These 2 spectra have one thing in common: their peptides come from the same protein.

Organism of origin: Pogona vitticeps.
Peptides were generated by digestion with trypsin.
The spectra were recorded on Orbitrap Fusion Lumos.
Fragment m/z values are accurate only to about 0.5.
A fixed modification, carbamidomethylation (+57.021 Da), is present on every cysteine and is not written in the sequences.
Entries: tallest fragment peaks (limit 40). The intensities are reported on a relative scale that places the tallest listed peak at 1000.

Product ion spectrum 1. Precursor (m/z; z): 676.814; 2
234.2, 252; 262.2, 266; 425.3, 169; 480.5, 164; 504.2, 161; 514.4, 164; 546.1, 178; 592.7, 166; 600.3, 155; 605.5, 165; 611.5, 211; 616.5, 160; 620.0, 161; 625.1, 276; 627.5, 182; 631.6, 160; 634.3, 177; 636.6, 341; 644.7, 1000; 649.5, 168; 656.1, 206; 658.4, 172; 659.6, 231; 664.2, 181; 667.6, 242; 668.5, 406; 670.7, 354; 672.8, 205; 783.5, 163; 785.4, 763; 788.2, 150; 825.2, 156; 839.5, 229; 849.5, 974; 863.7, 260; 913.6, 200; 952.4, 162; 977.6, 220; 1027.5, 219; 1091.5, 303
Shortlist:
1. NFNQPM[Oxidation]CKAAR: 98%
Fragment annotation:
849.5 → y7+
1091.5 → y9+
262.2 → b2+
234.2 → a2+
977.6 → y8+
425.3 → y7++
605.5 → y5+
504.2 → b4+
620.0 → y10++

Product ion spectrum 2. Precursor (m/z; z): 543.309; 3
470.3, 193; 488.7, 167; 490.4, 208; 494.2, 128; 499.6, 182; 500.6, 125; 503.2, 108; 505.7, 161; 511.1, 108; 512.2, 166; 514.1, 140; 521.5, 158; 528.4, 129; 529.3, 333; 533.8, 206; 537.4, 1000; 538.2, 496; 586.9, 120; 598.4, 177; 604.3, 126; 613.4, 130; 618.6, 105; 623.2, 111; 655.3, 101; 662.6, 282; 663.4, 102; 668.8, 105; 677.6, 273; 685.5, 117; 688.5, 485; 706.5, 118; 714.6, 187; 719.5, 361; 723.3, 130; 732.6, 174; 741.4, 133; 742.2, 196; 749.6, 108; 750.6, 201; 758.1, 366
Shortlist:
1. LSLRKPEDAQSKQK: 99%
Fragment annotation:
537.4 → precursor-H2O+++
758.1 → y13++
490.4 → y4+
470.3 → b4+ or b8++
714.6 → y12++
598.4 → b5+
741.4 → b13++
613.4 → b11++

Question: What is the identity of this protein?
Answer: Succinyl-CoA:3-ketoacid-coenzyme A transferase (OXCT1, A0A6J0SSC6).

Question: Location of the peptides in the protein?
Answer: NFNQPMCKAAR (241-251), LSLRKPEDAQSKQK (294-307).

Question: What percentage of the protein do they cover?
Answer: 5% coverage, from 25 of 532 residues.